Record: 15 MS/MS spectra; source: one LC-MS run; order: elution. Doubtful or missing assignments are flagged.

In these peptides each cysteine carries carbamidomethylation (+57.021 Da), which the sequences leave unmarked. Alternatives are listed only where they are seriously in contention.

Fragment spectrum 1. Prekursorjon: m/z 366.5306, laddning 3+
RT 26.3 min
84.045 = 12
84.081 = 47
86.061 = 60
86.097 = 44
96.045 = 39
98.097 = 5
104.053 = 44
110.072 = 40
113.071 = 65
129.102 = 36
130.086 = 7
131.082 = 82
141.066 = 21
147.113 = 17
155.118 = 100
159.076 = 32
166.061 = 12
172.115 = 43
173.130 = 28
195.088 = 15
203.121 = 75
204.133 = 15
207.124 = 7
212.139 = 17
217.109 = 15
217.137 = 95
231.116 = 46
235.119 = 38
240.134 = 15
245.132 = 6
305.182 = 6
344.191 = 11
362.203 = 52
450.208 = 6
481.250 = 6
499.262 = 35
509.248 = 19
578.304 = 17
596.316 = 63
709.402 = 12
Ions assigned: 147.11 is y1, 204.13 is y2, 305.18 is y3, 362.20 is y4, 499.26 is y5, 596.32 is y6, 709.40 is y7, 159.08 is b2, 129.10 is y1-H2O, 130.09 is y1-NH3, 344.19 is y4-H2O, 481.25 is y5-H2O, 578.30 is y6-H2O, 141.07 is b2-H2O, 240.13 is b3-H2O, 131.08 is a2, 450.21 is internal PHGTG, 84.08 is imm K-NH3, 86.10 is imm L/I, 104.05 is imm M, 110.07 is imm H
Ranked matches:
* GTVMLPHGTGK	0.99
Mods: none | Precursor error: +0.1 ppm | Observed mass: 1096.570 Da

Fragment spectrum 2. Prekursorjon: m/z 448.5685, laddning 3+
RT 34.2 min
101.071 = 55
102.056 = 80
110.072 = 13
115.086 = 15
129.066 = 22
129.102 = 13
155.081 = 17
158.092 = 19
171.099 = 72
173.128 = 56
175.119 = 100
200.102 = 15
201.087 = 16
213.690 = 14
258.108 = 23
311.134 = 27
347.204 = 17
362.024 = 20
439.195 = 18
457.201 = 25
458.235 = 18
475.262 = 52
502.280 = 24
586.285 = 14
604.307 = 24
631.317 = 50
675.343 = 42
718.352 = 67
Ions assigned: 175.12 is y1, 347.20 is y3, 475.26 is y4, 604.31 is y5, 675.34 is y6, 200.10 is b2, 457.20 is b4, 158.09 is y1-NH3, 458.24 is y4-NH3, 311.13 is b3-NH3, 439.20 is b4-H2O, 101.07 is a1, 201.09 is internal AE, 258.11 is internal QE, 102.06 is imm E
Ranked matches:
* QAQEVIAEQATR	0.75
* QAQEVLAEQATR	0.20
Observed mass: 1342.684 Da

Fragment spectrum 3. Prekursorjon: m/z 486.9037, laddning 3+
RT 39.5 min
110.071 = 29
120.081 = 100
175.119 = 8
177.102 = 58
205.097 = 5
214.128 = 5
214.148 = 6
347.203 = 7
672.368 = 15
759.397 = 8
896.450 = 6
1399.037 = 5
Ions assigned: 175.12 is y1, 347.20 is y3, 672.37 is y6, 759.40 is y7, 896.45 is y8, 205.10 is b2, 177.10 is a2, 110.07 is imm H, 120.08 is imm F
Ranked matches:
* GFGATEHSPIDATR	0.90
Mods: none | Precursor error: -0.4 ppm | Observed mass: 1457.689 Da

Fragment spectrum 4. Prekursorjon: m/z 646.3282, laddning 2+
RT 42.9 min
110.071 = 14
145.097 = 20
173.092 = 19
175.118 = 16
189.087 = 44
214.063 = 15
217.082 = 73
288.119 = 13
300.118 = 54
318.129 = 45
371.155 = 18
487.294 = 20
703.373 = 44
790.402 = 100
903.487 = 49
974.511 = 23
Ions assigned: 175.12 is y1, 487.29 is y4, 703.37 is y6, 790.40 is y7, 903.49 is y8, 974.51 is y9, 217.08 is b2, 318.13 is b3, 300.12 is b3-H2O, 371.16 is b4-H2O, 189.09 is a2, 145.10 is internal TA-CO, 173.09 is internal TA, 288.12 is internal DTA
Ranked matches:
* TDTALSTDQIAR	0.99
Mods: none | Precursor error: +0.2 ppm | Observed mass: 1290.642 Da

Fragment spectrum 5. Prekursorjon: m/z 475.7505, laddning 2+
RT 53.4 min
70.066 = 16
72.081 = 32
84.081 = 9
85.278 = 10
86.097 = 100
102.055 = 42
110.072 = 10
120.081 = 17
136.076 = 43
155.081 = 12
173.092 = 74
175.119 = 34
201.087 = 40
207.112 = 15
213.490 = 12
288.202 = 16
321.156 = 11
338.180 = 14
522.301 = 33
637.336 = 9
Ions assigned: 175.12 is y1, 338.18 is y2, 522.30 is y4, 637.34 is y5, 201.09 is b2, 321.16 is y2-NH3, 173.09 is a2, 86.10 is imm L/I, 102.06 is imm E, 136.08 is imm Y
Ranked matches:
* AELDAIYR	0.99
Mods: none | Precursor error: -0.5 ppm | Observed mass: 949.486 Da

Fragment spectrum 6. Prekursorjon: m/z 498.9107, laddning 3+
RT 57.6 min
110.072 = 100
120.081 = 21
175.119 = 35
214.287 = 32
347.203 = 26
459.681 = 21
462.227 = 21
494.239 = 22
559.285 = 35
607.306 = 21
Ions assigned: 175.12 is y1, 347.20 is y3, 462.23 is y4, 559.29 is y5, 494.24 is b5, 110.07 is imm H
Ranked matches:
* GAHDLLDVDPDATR	0.90
Mods: none | Precursor error: -0.5 ppm | Observed mass: 1493.710 Da

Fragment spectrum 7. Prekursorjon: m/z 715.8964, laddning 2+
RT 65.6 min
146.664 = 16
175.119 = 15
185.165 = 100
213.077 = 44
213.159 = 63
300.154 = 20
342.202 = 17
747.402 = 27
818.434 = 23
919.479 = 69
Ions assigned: 175.12 is y1, 747.40 is y7, 818.43 is y8, 919.48 is y9, 213.16 is b2, 342.20 is b3, 185.17 is a2, 300.15 is internal VEA
Ranked matches:
* LVEAVTAATGEITR	0.90
Mods: none | Precursor error: +0.4 ppm | Observed mass: 1429.778 Da

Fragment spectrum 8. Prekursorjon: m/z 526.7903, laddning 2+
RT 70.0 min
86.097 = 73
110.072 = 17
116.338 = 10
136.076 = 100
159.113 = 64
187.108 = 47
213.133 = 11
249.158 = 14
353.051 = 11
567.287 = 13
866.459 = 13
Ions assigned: 567.29 is y5, 866.46 is y8, 187.11 is b2, 159.11 is a2, 86.10 is imm L/I
Ranked matches:
* SVVSLASSFR	0.60
* other	0.40
Observed mass: 1051.566 Da

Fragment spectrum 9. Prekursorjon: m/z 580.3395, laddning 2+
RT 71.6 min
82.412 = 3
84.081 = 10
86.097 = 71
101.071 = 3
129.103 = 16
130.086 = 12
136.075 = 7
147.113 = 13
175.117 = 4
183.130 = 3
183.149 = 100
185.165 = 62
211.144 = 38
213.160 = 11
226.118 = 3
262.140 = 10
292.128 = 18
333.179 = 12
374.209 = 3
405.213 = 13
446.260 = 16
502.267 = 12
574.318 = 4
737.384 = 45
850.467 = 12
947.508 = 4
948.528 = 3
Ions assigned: 147.11 is y1, 262.14 is y2, 333.18 is y3, 446.26 is y4, 574.32 is y5, 737.38 is y6, 850.47 is y7, 213.16 is b2, 129.10 is y1-H2O, 130.09 is y1-NH3, 185.17 is a2, 183.15 is internal PI-CO, 211.14 is internal PI, 292.13 is internal YQ, 374.21 is internal PIY, 405.21 is internal IYQ, 502.27 is internal PIYQ, 84.08 is imm K-NH3, 86.10 is imm L/I, 101.07 is imm Q, 136.08 is imm Y
Ranked matches:
* LVPIYQIADK	0.99
Mods: none | Precursor error: -0.4 ppm | Observed mass: 1158.664 Da

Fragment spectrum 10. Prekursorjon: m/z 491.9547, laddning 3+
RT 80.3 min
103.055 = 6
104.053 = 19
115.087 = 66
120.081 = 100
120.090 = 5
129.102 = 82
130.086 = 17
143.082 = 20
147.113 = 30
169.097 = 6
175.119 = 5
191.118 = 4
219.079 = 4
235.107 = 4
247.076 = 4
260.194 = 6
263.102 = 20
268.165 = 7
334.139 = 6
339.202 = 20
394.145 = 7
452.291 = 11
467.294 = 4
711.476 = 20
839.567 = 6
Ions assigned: 147.11 is y1, 260.19 is y2, 711.48 is y7, 839.57 is y8, 143.08 is b2, 129.10 is y1-H2O, 130.09 is y1-NH3, 115.09 is a2, 169.10 is internal PA, 219.08 is internal DM-CO, 235.11 is internal FD-CO, 247.08 is internal DM, 263.10 is internal FD, 268.17 is internal PAV, 334.14 is internal AFD, 339.20 is internal PAVA, 394.15 is internal FDM, 104.05 is imm M, 120.08 is imm F
Ranked matches:
* AAFDMVKPAVAIIK	0.90
Mods: none | Precursor error: -0.2 ppm | Observed mass: 1472.842 Da

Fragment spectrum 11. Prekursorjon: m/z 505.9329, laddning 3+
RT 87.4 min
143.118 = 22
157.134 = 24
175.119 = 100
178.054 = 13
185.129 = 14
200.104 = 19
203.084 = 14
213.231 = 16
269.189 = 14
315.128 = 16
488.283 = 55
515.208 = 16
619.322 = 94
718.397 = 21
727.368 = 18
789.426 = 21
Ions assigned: 175.12 is y1, 488.28 is y4, 619.32 is y5, 718.40 is y6, 789.43 is y7, 185.13 is b2, 727.37 is b8, 157.13 is a2, 200.10 is internal AGA, 203.08 is internal MA, 315.13 is internal DAGA
Ranked matches:
* IAEDAGAVAVMALER	0.90
Mods: none | Precursor error: +0.4 ppm | Observed mass: 1514.777 Da

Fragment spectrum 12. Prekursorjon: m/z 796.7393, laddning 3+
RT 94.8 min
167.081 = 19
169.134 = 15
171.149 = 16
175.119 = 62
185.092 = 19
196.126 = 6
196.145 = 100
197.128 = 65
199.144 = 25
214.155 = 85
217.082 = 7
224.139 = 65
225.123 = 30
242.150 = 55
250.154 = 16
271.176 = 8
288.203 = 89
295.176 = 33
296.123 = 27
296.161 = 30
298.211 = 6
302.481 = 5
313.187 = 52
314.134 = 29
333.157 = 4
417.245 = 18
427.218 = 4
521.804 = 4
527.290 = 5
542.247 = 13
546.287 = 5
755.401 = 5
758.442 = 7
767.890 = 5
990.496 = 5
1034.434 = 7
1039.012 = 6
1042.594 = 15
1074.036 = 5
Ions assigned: 175.12 is y1, 288.20 is y2, 417.25 is y3, 546.29 is y4, 758.44 is y6, 1042.59 is y8, 521.80 is y8++, 767.89 is y12++, 1074.04 is y18++, 242.15 is b2, 313.19 is b3, 271.18 is y2-NH3, 224.14 is b2-H2O, 225.12 is b2-NH3, 295.18 is b3-H2O, 296.16 is b3-NH3, 214.16 is a2, 167.08 is internal PS-H2O, 185.09 is internal PS, 217.08 is internal SE, 296.12 is internal PSE-H2O, 314.13 is internal PSE, 427.22 is internal PSEL, 542.25 is internal PSELD
Ranked matches:
* QLAPSELDTFEDQRLVEELR	0.90
Mods: none | Precursor error: -0.3 ppm | Observed mass: 2387.196 Da

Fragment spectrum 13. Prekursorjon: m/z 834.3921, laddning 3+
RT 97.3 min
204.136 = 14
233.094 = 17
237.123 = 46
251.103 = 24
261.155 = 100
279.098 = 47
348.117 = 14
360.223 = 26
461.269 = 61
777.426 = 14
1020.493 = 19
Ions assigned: 204.14 is y2, 261.16 is y3, 360.22 is y4, 461.27 is y5, 1020.49 is y10, 279.10 is b2, 348.12 is b3-H2O, 251.10 is a2
Ranked matches:
* YDSVGGPLAEEVTYDEDSITVGGK	0.90
Mods: none | Precursor error: +2.1 ppm | Observed mass: 2500.154 Da

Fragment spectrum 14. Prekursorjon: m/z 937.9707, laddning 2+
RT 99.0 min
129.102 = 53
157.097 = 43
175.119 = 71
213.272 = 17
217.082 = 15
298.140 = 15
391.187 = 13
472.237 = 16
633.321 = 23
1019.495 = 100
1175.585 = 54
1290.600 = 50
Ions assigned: 175.12 is y1, 391.19 is y3, 633.32 is y5, 1019.50 is y9, 1175.59 is y11, 1290.60 is y12, 157.10 is b2, 472.24 is b5, 129.10 is a2, 217.08 is internal DT
Ranked matches:
* GVVDTIDGVGTLDEITDR	0.90
Mods: none | Precursor error: -0.0 ppm | Observed mass: 1873.927 Da

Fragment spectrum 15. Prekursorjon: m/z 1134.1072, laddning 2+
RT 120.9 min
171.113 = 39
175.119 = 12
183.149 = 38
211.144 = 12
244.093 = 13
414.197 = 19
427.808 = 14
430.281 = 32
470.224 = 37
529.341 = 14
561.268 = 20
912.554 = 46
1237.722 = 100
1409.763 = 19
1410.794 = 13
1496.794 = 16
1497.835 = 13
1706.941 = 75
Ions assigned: 175.12 is y1, 430.28 is y4, 529.34 is y5, 912.55 is y9, 1237.72 is y12, 1409.76 is y14, 1496.79 is y15, 1706.94 is y17, 171.11 is b2, 414.20 is b4, 561.27 is b5, 183.15 is internal PI-CO, 211.14 is internal PI, 244.09 is internal EN, 470.22 is internal PISGD
Ranked matches:
* AVENFPISGDPLDAAQIVALAR	0.90
Mods: none | Precursor error: +1.8 ppm | Observed mass: 2266.200 Da

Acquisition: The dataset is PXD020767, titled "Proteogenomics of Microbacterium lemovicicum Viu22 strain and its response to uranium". The material is from Microbacterium sp. LEw-1055. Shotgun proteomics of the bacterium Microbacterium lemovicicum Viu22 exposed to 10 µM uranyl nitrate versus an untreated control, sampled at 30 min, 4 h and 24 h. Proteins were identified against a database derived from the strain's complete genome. Sample conditions: strain: Viu22. Protease: trypsin. Instrument of acquisition: Q Exactive HF.